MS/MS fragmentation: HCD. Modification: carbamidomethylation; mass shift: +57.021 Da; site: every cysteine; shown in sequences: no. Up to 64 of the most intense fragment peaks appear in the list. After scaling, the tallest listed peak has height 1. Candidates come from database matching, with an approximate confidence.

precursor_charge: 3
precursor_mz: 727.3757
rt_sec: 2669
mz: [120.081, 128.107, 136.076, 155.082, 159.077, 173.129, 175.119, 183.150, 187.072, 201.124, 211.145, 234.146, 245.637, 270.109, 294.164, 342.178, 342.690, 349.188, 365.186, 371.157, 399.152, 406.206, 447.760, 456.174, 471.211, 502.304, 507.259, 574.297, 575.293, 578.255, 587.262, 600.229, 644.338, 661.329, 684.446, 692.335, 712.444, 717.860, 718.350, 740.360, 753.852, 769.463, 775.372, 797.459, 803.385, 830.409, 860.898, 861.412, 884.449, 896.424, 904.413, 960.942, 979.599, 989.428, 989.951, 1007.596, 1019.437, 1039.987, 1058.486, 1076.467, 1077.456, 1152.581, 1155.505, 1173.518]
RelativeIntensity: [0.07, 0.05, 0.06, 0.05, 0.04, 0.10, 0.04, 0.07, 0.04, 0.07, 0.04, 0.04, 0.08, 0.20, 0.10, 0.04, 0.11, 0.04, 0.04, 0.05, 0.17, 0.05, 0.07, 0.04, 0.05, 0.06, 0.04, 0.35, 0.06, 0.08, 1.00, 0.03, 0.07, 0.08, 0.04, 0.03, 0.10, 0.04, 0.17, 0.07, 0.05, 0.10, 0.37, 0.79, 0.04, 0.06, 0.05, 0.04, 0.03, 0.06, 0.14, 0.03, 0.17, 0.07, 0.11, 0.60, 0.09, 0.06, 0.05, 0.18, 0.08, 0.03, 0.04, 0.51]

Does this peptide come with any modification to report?
No, there is none to report.

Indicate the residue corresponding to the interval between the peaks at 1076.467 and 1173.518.
The step is 97.051; proline (P) has residue mass 97.053 and matches it.

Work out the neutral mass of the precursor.
2179.105 Da [(m/z − 1.00728) × 3].

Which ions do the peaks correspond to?
internal PG (155.082); internal AS (159.077); y1 (175.119); internal PL-28 (183.150); internal EG (187.072); internal PL (211.145); internal PGD (270.109); internal PGDE (399.152); y4 (406.206); internal PGDEG (456.174); internal PPPPL (502.304); y6 (574.297); y13-18^2+ (578.255); y13^2+ (587.262); y7 (661.329); y15^2+ (692.335); y8 (718.350); y16-17^2+ (740.360); a8 (769.463); y9 (775.372); b8 (797.459); y10 (904.413); a10 (979.599); b10 (1007.596); y11 (1019.437); y12 (1076.467); y13-18 (1155.505); y13 (1173.518)

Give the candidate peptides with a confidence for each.
PPTPPPPLPLPGDEGGSPASGSR (99%)

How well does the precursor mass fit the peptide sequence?
m/z (calc) = 727.3709; error = +6.6 ppm.

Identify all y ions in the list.
y1, y4, y6, y7, y8, y9, y10, y11, y12, y13 and y15.

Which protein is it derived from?
Junctophilin-4 (JPH4, Q96JJ6), residues 170 to 192.